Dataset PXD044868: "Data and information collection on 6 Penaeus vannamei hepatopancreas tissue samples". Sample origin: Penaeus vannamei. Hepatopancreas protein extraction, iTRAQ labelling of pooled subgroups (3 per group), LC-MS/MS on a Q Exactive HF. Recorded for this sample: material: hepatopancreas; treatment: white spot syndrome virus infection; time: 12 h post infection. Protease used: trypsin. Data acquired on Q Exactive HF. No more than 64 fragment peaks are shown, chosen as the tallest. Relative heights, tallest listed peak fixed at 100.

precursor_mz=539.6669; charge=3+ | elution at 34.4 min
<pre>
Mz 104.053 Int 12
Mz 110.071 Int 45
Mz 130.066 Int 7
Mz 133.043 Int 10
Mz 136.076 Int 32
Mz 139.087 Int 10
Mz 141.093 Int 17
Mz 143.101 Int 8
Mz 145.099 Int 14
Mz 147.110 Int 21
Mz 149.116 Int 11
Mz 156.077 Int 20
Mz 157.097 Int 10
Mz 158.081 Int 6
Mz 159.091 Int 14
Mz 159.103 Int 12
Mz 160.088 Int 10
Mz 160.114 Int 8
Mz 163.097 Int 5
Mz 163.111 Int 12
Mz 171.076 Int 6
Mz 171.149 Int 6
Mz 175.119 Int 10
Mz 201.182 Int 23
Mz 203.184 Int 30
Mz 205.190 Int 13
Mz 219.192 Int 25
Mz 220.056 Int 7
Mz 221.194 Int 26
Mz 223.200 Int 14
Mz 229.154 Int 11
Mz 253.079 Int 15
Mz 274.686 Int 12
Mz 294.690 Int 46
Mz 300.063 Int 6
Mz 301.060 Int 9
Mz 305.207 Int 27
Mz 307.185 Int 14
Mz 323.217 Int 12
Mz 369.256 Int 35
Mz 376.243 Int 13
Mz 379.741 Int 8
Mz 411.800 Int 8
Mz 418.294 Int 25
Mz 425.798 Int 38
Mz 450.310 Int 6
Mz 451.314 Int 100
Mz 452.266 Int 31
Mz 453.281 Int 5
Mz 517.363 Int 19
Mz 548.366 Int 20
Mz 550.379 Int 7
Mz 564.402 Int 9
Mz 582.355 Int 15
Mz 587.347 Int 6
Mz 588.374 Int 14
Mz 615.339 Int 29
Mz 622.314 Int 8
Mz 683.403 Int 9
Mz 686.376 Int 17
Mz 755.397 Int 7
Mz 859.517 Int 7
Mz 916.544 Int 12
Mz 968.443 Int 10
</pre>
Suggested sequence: [iTRAQ8plex]-LVLNDGIHK[iTRAQ8plex] (high)
Calculated monoisotopic mass: 1615.9871 Da
Share of listed intensity explained: 26%
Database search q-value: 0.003
Protein: Putative serine proteinase inhibitor (C7M84_022165, A0A3R7QNE7)
Residues: 304-312
Organism: Penaeus vannamei
Observed mass: 1615.979 Da
Residues whose order the peaks leave open: L3-D5
Ion assignments: imm(H) 110.071, y2(2+) 294.690, y4(2+) 379.741, b1 418.294, y1 451.314, b2 517.363, y2 588.374, b5 859.517, b6 916.544